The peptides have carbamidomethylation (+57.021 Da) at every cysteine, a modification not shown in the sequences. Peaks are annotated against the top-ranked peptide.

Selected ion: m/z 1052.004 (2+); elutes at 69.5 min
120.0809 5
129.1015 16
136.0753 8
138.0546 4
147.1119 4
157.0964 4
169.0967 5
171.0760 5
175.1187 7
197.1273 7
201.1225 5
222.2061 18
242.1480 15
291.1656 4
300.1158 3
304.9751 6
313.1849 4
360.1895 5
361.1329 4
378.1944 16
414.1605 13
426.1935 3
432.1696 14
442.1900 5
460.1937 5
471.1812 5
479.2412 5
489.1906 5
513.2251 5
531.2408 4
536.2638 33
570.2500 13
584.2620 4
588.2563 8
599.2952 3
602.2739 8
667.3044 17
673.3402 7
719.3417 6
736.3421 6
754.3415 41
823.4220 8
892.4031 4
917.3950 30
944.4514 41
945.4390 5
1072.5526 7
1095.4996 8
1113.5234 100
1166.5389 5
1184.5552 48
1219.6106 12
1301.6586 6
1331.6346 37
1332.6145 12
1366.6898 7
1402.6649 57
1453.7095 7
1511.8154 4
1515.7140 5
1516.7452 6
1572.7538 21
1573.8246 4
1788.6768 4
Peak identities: 147.1119 -> y1 | 291.1656 -> y3 | 378.1944 -> y4 | 479.2412 -> y5 | 536.2638 -> y6 | 667.3044 -> y7 | 754.3415 -> y8 | 917.3950 -> y9 | 1113.5234 -> y11 | 1184.5552 -> y12 | 1331.6346 -> y13 | 1402.6649 -> y14 | 1515.7140 -> y15 | 1572.7538 -> y16 | 157.0964 -> b2 | 460.1937 -> b5 | 531.2408 -> b6 | 588.2563 -> b7 | 360.1895 -> y4-H2O | 736.3421 -> y8-H2O | 1095.4996 -> y11-H2O | 1166.5389 -> y12-H2O | 584.2620 -> y12-NH3(2+) | 442.1900 -> b5-H2O | 513.2251 -> b6-H2O | 570.2500 -> b7-H2O | 129.1015 -> a2 | 169.0967 -> int. AP | 197.1273 -> int. PV | 242.1480 -> int. AGI | 313.1849 -> int. AGIA | 361.1329 -> int. GSTD | 120.0809 -> imm F | 136.0753 -> imm Y
First choice: VGSTDAGIAFAPVYSMGTSSGK, secure
Formula: C91H143N23O32S
Intensity explained: 70%
Backbone bonds with an ion: 16 of 21
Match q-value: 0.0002
From protein: Probable JmjC domain-containing histone demethylation protein 2C (Jmjd1c, Q69ZK6)
Position in protein: 1889-1910
Taxon: Mus musculus
Order taken from the database: V1-G2, S3-D5, P12-V13, S20-G21

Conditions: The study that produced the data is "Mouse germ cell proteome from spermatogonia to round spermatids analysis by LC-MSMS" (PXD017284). Sample source (organism): Mus musculus. Proteolytic enzyme: trypsin. Acquisition: HCD on Q Exactive HF.